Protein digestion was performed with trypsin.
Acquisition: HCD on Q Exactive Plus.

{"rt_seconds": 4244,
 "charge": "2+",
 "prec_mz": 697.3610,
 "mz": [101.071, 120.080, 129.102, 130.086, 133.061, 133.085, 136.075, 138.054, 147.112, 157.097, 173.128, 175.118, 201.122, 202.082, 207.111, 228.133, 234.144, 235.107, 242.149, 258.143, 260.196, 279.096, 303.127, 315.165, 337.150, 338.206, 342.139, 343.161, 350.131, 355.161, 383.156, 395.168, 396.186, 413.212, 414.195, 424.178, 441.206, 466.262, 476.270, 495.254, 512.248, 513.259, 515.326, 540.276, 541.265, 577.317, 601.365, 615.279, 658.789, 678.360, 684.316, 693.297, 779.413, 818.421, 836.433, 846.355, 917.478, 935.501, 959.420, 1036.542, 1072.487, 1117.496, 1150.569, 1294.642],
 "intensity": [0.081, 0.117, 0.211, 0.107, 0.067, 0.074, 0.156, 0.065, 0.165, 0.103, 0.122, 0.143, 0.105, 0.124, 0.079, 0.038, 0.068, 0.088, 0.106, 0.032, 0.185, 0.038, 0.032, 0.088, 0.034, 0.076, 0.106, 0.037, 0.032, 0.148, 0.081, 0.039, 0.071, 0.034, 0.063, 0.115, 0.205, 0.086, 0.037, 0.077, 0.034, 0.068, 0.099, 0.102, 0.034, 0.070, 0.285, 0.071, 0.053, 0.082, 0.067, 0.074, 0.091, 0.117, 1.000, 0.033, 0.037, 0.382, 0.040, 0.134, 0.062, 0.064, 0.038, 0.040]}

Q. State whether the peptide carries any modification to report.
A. No modifications to list.

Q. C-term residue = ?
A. Lysine, K.

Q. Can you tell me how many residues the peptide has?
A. 14 residues.

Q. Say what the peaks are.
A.
- y(1), 147.112
- y(2), 260.196
- y(4), 476.270
- y(5), 577.317
- y(6), 678.360
- y(7), 779.413
- y(8), 836.433
- y(9), 935.501
- y(10), 1036.542
- y(13), 1294.642
- b(2), 157.097
- y(1)-NH3, 130.086
- y(8)-H2O, 818.421
- b(5)-H2O, 441.206
- b(6)-H2O, 540.276
- b(6)-NH3, 541.265
- b(12)-NH3, 1117.496
- a(2), 129.102
- int(TV-CO), 173.128
- int(TV), 201.122
- int(SN), 202.082
- int(TVG), 258.143
- int(SNT), 303.127
- int(NTV), 315.165

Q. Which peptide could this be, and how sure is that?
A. VGSNTVGTTTTDIK
Match probability: 99%

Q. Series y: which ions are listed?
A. y1, y2, y4, y5, y6, y7, y8, y9, y10 and y13.